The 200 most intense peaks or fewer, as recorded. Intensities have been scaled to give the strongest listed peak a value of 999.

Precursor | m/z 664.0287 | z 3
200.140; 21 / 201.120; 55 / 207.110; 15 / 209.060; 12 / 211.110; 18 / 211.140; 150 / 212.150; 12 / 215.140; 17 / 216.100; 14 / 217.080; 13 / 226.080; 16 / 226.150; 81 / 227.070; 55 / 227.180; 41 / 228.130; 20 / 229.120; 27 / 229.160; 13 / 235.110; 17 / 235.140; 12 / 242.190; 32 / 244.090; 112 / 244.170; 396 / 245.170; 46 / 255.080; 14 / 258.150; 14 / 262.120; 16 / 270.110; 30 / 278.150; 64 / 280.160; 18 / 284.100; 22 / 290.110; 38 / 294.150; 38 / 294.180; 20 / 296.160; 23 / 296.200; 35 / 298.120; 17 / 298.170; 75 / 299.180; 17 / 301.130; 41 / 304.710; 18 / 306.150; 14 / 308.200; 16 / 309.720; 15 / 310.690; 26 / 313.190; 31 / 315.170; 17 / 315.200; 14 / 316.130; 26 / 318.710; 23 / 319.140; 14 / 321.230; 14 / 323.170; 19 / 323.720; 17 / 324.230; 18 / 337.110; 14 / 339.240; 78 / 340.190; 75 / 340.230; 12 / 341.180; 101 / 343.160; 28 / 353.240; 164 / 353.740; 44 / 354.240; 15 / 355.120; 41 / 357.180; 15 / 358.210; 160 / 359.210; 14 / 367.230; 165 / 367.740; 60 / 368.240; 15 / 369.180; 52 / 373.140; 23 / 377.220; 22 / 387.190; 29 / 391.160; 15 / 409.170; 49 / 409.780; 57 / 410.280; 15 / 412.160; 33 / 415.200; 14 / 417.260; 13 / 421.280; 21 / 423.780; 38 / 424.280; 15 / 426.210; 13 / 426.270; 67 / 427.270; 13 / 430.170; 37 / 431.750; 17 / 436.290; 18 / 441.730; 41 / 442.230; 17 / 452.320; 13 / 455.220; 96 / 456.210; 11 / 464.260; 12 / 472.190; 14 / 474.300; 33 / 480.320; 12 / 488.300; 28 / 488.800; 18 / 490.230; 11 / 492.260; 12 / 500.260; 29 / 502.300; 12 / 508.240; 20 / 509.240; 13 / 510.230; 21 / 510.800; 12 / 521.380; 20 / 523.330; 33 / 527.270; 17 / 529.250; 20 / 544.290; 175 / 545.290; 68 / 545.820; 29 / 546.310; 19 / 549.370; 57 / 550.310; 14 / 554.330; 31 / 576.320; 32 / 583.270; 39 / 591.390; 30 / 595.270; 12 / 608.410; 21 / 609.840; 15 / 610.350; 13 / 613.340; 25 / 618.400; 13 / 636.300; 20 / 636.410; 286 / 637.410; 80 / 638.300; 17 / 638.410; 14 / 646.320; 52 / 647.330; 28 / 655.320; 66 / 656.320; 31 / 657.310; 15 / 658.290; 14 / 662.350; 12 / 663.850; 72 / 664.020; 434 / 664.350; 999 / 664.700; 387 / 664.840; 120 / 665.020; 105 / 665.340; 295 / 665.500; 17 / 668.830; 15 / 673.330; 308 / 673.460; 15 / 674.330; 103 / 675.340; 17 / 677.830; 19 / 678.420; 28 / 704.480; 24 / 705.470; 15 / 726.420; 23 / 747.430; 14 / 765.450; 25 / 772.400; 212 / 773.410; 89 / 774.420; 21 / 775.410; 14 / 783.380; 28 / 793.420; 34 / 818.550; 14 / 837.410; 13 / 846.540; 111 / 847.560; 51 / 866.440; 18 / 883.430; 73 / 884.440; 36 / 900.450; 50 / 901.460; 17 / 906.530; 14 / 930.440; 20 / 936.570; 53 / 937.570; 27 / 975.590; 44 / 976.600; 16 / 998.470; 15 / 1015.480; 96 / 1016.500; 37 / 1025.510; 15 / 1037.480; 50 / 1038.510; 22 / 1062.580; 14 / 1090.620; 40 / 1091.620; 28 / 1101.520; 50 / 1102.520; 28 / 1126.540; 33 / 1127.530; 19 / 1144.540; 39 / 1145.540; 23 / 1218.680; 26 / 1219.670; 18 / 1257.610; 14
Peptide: SPLKPLPLEDQVEWNPK (very high, 99%)
Modified residues: none
Elemental formula: C92H144N22O27
Calculated mass: 1989.0571 Da
Taxon: Rattus norvegicus
Observed mass: 1989.064 Da
Order not fixed by the main ion series: S1-K4, P16-K17
Assignments: 244.170 is y2, 673.330 is y5, 636.410 is b6, 772.400 is y6, 544.290 is y4, 367.230 is b7²⁺, 358.210 is y3, 846.540 is b8, 674.330 is y5 M+1, 341.180 is y3-NH3, 1015.480 is y8, 773.410 is y6 M+1, 637.410 is b6 M+1, 339.240 is internal PLK, 340.190 is internal PLE, 883.430 is y7-NH3, 545.290 is y4 M+1, 426.270 is b4, 655.320 is y5-H2O, 900.450 is y7, 975.590 is b9, 441.730 is y7-H2O²⁺, 301.130 is internal WN, 1090.620 is b10, 583.270 is internal PLEDQ, 1144.540 is y9, 423.780 is b8²⁺, 884.440 is y7-NH3 M+1, 523.330 is b5, 1126.540 is y9-H2O, 656.320 is y5-H2O M+1, 545.820 is b10²⁺, 1091.620 is b10 M+1, 343.160 is internal DQV, 488.300 is b9²⁺, 229.120 is internal VE, 1218.680 is b11, 316.130 is internal EW, 1145.540 is y9 M+1, 318.710 is b6²⁺, 421.280 is internal PLPL, 774.420 is y6 M+2, 508.240 is y8²⁺, 677.830 is y11²⁺, 280.160 is b3-H2O, 436.290 is internal PLKP, 324.230 is internal LPL, 488.800 is b9²⁺ M+1, 211.110 is internal VE-H2O, 442.230 is y7-H2O²⁺ M+1, 901.460 is y7 M+1, 298.120 is internal EW-H2O, 527.270 is y4-NH3, 308.200 is internal PLP, 976.600 is b9 M+1, 998.470 is y8-NH3, 609.840 is b11²⁺, 668.830 is y11-H2O²⁺, 424.280 is b8²⁺ M+1, 357.180 is internal QVE, 359.210 is y3 M+1, 1257.610 is y10, 415.200 is internal VEW, 818.550 is a8, 638.410 is b6 M+2, 427.270 is b4 M+1, 618.400 is b6-H2O

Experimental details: Organism: Rattus norvegicus. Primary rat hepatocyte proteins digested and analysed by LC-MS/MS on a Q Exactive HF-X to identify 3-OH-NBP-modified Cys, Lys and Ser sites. Proteins were proteolysed with trypsin. MS/MS acquired on Q Exactive HF-X.